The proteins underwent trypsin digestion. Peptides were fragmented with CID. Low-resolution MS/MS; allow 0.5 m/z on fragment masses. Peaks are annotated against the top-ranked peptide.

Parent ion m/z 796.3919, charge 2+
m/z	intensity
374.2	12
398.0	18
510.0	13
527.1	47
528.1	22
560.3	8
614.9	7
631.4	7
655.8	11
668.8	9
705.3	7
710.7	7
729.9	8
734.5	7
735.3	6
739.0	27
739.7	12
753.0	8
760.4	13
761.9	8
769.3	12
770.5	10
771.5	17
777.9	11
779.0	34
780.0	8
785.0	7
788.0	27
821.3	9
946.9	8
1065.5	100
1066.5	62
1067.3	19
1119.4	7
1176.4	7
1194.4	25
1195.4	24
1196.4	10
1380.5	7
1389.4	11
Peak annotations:
374.2 → y4+
398.0 → b4+
510.0 → b5-NH3+
527.1 → b5+
528.1 → b5+ isotope
729.9 → y14-H2O++
734.5 → y7+
739.0 → y14++
821.3 → y8+
1065.5 → y10+
1066.5 → y10+ isotope
1119.4 → b10+
1176.4 → y11-H2O+
First choice: DPGQEPFSFNVGLGK, 99%
Mods: none
Chemical formula: C72H106N18O23
Calculated monoisotopic mass: 1590.7678 Da
Matched intensity: 50%
Cleavages seen: 7 of 14
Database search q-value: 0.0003
Residues whose order the peaks leave open: P2-Q4, P6-F7, F9-N10, G12-K15